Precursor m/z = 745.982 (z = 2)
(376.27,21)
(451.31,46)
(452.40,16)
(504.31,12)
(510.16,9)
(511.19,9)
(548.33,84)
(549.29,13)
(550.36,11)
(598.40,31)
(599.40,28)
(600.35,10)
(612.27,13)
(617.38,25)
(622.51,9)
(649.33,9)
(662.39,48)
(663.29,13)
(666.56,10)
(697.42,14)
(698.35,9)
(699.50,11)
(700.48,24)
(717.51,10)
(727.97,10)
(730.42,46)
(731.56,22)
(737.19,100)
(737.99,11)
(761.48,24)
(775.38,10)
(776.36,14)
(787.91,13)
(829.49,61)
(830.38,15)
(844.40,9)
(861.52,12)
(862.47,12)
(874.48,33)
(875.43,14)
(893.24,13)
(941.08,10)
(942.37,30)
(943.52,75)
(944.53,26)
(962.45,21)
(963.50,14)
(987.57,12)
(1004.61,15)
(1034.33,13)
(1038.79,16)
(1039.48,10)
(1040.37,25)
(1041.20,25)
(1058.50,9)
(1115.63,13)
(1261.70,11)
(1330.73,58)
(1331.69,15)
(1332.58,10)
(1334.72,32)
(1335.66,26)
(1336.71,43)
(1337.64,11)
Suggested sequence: [TMTpro]-AQLLVNPK[TMTpro] [99%]
Mods: a TMTpro tag on the N-terminus and a TMTpro tag on K8 | Molecular formula: C56[13C]14H121N13[15N]4O17 | Monoisotopic mass: 1489.9477 Da | Matched intensity: 51% | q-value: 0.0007 | Protein's organism: Homo sapiens | Measured neutral mass: 1489.949 Da | Order not fixed by the main ion series: none
Peak identities:
(376.27,21) "b1"
(451.31,46) "y1"
(452.40,16) "y1 M+1"
(504.31,12) "b2"
(510.16,9) "?"
(511.19,9) "?"
(548.33,84) "y2"
(549.29,13) "y2 M+1"
(550.36,11) "?"
(598.40,31) "?"
(599.40,28) "?"
(600.35,10) "?"
(612.27,13) "?"
(617.38,25) "b3"
(622.51,9) "?"
(649.33,9) "?"
(662.39,48) "y3"
(663.29,13) "y3 M+1"
(666.56,10) "?"
(697.42,14) "?"
(698.35,9) "?"
(699.50,11) "?"
(700.48,24) "?"
(717.51,10) "?"
(727.97,10) "?"
(730.42,46) "b4"
(731.56,22) "b4 M+1"
(737.19,100) "prec-H2O++"
(737.99,11) "?"
(761.48,24) "y4"
(775.38,10) "?"
(776.36,14) "?"
(787.91,13) "?"
(829.49,61) "b5"
(830.38,15) "b5 M+1"
(844.40,9) "?"
(861.52,12) "?"
(862.47,12) "?"
(874.48,33) "y5"
(875.43,14) "y5 M+1"
(893.24,13) "?"
(941.08,10) "?"
(942.37,30) "?"
(943.52,75) "b6"
(944.53,26) "b6 M+1"
(962.45,21) "?"
(963.50,14) "?"
(987.57,12) "y6"
(1004.61,15) "?"
(1034.33,13) "?"
(1038.79,16) "?"
(1039.48,10) "?"
(1040.37,25) "?"
(1041.20,25) "?"
(1058.50,9) "?"
(1115.63,13) "y7"
(1261.70,11) "?"
(1330.73,58) "?"
(1331.69,15) "?"
(1332.58,10) "?"
(1334.72,32) "?"
(1335.66,26) "?"
(1336.71,43) "?"
(1337.64,11) "?"

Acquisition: Sampled organism(s): Homo sapiens. Recorded for this sample: strain: neuroblastoma cell line expressing inducible ALK-BirA*; material: cells; extract: streptavidin pull-down of biotinylated proteins. Proteins were digested with trypsin. The spectra come from Orbitrap Fusion Lumos, and fragmentation was by CID. Low-resolution MS/MS; allow 0.5 m/z on fragment masses.